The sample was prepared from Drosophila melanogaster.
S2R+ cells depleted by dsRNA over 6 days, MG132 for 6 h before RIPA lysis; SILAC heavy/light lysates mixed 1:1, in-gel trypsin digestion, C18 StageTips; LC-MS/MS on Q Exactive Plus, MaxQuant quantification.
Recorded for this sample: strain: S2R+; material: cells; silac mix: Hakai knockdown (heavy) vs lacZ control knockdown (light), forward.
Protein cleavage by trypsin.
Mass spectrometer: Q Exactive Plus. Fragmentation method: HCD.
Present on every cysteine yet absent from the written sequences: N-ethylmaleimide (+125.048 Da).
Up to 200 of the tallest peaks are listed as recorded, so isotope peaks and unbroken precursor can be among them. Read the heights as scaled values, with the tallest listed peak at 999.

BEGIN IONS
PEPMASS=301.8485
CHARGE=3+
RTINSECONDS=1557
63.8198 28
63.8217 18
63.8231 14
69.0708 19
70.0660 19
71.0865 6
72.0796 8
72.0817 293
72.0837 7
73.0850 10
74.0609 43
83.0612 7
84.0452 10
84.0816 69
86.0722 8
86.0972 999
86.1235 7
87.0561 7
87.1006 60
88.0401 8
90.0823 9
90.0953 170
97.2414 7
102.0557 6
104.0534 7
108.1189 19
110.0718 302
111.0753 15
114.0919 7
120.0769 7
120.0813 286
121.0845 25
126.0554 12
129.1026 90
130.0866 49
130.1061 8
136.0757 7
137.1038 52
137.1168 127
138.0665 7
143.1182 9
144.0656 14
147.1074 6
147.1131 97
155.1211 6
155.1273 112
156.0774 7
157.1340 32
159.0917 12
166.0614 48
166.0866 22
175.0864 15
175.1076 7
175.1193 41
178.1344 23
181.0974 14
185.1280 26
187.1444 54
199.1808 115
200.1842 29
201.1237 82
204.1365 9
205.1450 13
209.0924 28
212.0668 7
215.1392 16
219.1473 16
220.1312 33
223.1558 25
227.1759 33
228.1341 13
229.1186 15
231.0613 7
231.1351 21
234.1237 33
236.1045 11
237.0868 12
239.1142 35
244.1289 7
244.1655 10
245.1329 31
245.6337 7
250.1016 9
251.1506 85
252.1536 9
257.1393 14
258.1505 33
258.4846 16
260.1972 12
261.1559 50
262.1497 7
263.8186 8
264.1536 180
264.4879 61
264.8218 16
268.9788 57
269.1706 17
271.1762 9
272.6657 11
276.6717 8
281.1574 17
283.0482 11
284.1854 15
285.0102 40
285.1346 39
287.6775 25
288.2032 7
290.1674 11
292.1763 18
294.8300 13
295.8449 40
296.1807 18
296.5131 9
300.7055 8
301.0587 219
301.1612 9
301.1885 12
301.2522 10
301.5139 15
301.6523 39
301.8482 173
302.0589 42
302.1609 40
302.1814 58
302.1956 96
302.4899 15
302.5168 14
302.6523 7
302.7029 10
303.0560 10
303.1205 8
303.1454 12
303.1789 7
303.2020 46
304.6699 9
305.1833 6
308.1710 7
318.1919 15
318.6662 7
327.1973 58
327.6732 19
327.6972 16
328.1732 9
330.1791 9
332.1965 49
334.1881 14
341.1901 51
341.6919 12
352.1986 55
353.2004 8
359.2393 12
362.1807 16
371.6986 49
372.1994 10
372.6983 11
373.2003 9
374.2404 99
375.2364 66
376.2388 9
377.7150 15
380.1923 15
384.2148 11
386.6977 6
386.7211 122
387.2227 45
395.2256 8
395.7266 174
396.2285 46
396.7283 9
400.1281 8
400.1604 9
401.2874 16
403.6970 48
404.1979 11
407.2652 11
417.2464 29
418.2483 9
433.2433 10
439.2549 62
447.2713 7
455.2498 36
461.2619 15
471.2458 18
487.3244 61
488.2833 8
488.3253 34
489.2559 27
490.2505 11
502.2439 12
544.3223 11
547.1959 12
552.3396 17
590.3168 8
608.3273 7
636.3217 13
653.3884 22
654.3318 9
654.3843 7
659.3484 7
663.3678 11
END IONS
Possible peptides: {"LHTLHFK(+8.01)": "95%"}
Modified residues: a heavy SILAC label on K7 | Calculated monoisotopic mass: 902.5218 Da | Mass error: +2.1 ppm | Backbone bonds with an ion: 5 of 6 | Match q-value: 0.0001 | Stretches of unproven order: H5-F6
Fragment matches: y1+ (155.13), y3+ (439.25), y3++ (220.13), y4+ (552.34), y4++ (276.67), y5+ (653.39), y5++ (327.20), y6++ (395.73), y6+++ (264.15), b2+ (251.15), b3+ (352.20), y1-H2O+ (137.12), y2-H2O+ (284.19), y5-H2O++ (318.19), y6-H2O++ (386.72), b3-H2O+ (334.19), b4-H2O+ (447.27), a2+ (223.16), precursor-H2O+++ (295.84), precursor+++ (301.85), internal TL-CO (187.14), internal TL (215.14), internal HT (239.11), internal HF-CO (257.14), internal HF (285.13), internal HTLH (489.26), imm. T (74.06), imm. L/I (86.10), imm. H (110.07), imm. F (120.08), imm. L/I isotope (87.10), imm. H isotope (111.08), imm. F isotope (121.08), b2+ isotope (252.15), y6+++ isotope (264.49), y6+++ 2nd isotope (264.82), precursor-H2O+++ isotope (296.18), precursor-H2O+++ 2nd isotope (296.51), precursor+++ isotope (302.18), precursor+++ 2nd isotope (302.52), y5++ isotope (327.70), b3+ isotope (353.20), y6-H2O++ isotope (387.22), y6++ isotope (396.23), y6++ 2nd isotope (396.73)